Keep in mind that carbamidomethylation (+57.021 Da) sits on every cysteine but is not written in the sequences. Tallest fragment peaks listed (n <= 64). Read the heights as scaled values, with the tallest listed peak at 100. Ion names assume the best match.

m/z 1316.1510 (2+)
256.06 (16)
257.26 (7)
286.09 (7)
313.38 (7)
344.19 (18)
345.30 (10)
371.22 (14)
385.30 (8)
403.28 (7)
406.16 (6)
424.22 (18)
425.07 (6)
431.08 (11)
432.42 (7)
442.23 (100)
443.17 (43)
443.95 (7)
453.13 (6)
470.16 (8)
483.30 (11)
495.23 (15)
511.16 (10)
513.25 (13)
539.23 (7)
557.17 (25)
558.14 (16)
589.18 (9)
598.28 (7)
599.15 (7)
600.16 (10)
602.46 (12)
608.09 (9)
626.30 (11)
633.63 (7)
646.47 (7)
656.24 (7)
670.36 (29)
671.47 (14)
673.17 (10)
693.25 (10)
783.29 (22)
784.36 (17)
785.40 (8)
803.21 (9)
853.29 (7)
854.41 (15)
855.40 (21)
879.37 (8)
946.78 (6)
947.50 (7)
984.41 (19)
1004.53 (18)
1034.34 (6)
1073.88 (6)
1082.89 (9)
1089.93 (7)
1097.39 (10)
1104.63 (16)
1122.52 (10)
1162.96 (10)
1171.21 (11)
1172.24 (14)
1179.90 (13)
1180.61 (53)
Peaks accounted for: y3 +PLR at 385.30 | y4 +G at 442.23 | y5 +D at 557.17 | y6 +L at 670.36 | y7 +L at 783.29 | y8 +A at 854.41 | y13++ at 693.25 | b4 at 371.22 | b5 +V at 470.16 | y4-H2O at 424.22 | y5-H2O at 539.23 | b3-H2O at 256.06 | b5-NH3 at 453.13 | b6-H2O at 599.15 | a6 at 589.18 | y4-H2O isotope at 425.07 | y6 isotope at 671.47
Top candidate: SSVPVFSGNAENGSSDLEALLDGPLR [90%]
PTMs: none | Elemental formula: C112H179N31O42 | Theoretical neutral mass: 2630.2824 Da | Precursor error: +1.9 ppm | Matched intensity: 36% | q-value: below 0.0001 | Species: Bacillus subtilis | Neutral mass: 2630.287 Da

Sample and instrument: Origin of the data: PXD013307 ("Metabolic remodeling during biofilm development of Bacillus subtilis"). The sample comes from Bacillus subtilis subsp. subtilis NCIB 3610 = ATCC 6051 = DSM 10. The sample: strain: NCIB 3610; material: pellicle biofilm cells; time: 28 h. Cleaved with trypsin. Fragmentation type: HCD. Fragments were measured at unit resolution, so match them within 0.5 m/z.